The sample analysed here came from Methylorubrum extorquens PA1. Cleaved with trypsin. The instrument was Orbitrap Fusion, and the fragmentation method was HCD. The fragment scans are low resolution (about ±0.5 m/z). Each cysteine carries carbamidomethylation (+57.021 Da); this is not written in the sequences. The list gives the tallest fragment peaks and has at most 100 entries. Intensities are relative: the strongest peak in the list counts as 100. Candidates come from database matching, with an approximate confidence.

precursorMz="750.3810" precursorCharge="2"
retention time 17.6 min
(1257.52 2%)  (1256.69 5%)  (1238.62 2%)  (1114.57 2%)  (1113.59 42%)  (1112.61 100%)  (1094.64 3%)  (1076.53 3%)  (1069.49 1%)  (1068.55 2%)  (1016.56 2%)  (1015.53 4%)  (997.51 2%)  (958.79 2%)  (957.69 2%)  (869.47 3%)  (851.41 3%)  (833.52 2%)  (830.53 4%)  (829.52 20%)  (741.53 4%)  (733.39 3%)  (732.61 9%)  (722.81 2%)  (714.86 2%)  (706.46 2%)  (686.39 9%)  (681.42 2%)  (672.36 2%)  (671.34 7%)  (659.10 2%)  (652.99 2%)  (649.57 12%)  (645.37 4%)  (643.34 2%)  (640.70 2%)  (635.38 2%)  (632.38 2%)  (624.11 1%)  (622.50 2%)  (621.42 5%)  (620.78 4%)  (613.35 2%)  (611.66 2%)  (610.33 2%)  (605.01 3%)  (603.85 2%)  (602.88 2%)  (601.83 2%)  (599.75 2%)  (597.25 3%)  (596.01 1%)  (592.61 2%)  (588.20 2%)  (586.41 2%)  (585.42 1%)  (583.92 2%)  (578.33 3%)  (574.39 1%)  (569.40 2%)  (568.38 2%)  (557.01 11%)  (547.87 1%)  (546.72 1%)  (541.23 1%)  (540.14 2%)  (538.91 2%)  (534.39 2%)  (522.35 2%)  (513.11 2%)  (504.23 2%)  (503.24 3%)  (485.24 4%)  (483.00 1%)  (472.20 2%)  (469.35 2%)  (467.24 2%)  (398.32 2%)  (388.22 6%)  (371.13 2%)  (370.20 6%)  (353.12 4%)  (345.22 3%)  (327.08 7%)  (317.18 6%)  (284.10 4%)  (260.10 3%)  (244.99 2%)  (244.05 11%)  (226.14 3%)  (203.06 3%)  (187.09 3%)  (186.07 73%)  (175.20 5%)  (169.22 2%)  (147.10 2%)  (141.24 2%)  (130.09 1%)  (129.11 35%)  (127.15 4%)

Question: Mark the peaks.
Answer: y(2) (244.05) | y(3) (345.22) | y(5) (503.24) | y(7) (645.37) | y(8) (732.61) | y(9) (829.52) | y(11) (1015.53) | y(12) (1112.61) | y(12)++ (557.01) | y(14)++ (649.57) | b(2) (203.06) | b(3) (260.10) | b(4) (388.22) | b(5) (485.24) | b(7) (671.34) | b(14) (1256.69) | y(1)-H2O (129.11) | y(2)-H2O (226.14) | y(12)-H2O (1094.64) | b(4)-H2O (370.20) | b(14)-H2O (1238.62) | a(2) (175.20) | parent-H2O++ (741.53) | b(7) isotope (672.36) | y(9) isotope (830.53) | y(11) isotope (1016.56) | y(12) isotope (1113.59) | b(14) isotope (1257.52)

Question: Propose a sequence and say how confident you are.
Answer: AMGKPGEPSAAASTPK, probability 99%

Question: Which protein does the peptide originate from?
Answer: Translation initiation factor 2 (TK0001_5588, A0A2N9AXV3), residues 54 to 69.

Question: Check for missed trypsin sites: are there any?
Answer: Count: 0.

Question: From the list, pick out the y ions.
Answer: y2, y3, y5, y7, y8, y9, y11, y12 and y14.

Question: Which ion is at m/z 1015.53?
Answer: The ion observed at m/z 1015.53 is y(11). It represents the last 11 residues (GEPSAAASTPK), charge 1+.